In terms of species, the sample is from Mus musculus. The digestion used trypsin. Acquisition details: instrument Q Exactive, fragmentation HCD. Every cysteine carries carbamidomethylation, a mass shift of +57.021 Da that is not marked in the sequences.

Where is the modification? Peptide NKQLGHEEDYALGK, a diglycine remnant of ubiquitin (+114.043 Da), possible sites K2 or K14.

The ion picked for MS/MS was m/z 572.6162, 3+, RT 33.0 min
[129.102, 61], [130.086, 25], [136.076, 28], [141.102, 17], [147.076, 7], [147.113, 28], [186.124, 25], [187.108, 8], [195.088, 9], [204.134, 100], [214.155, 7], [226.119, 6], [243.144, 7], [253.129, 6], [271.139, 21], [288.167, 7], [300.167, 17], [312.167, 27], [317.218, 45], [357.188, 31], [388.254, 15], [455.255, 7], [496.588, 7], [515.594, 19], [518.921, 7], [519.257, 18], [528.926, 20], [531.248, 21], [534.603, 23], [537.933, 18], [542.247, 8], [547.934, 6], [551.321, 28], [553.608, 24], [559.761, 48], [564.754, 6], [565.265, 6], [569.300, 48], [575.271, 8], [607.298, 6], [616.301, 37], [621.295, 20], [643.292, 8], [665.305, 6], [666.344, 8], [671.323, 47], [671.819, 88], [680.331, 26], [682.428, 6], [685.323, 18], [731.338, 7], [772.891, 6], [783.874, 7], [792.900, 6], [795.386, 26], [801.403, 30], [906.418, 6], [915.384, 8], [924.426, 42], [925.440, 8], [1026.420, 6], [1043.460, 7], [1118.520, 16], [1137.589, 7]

Compatible with y2 at 204.134, y3 at 317.218 and y10^2 at 559.761: K2. Not compatible: K14. The modified residue is K2: NK(+114.04)QLGHEEDYALGK.

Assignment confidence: 0.99
Assignments: y1 = 147.11 | y2 = 204.13 | y3 = 317.22 | y4 = 388.25 | y5 = 551.32 | y6 = 666.34 | y7 = 795.39 | y8 = 924.43 | y9^2 = 531.25 | y10 = 1118.52 | y10^2 = 559.76 | y11^2 = 616.30 | y12^2 = 680.33 | y13^2 = 801.40 | y13^3 = 534.60 | b2 = 357.19 | y1-H2O = 129.10 | y1-NH3 = 130.09 | y2-H2O = 186.12 | y2-NH3 = 187.11 | y8-H2O = 906.42 | y11-H2O^2 = 607.30 | y12-H2O^2 = 671.32 | y12-NH3^2 = 671.82 | y13-NH3^2 = 792.90 | GH internal = 195.09 | imm Y = 136.08